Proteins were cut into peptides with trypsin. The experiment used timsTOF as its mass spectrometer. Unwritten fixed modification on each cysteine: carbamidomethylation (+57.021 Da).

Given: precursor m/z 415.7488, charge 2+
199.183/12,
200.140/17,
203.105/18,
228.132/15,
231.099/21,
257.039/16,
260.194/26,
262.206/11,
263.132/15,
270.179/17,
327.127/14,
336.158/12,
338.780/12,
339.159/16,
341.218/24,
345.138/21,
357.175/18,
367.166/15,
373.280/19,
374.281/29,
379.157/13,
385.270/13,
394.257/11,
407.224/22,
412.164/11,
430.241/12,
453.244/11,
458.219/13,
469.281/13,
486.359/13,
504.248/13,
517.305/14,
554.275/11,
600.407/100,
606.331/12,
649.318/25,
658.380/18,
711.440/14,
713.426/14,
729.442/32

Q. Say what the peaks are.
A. 260.194: y2, 373.280: y3, 486.359: y4, 600.407: y5, 729.442: y6, 231.099: b2, 345.138: b3, 458.219: b4, 711.440: y6-H2O, 327.127: b3-H2O, 554.275: b5-NH3, 203.105: a2, 200.140: int NI-CO, 228.132: int NI, 341.218: int NII, 357.175: int ENI

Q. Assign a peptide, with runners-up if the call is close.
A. TENIIIK
Match probability: 0.98

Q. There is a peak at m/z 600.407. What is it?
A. Identity of m/z 600.407: y5 - the last 5 residues (NIIIK), charge 1+.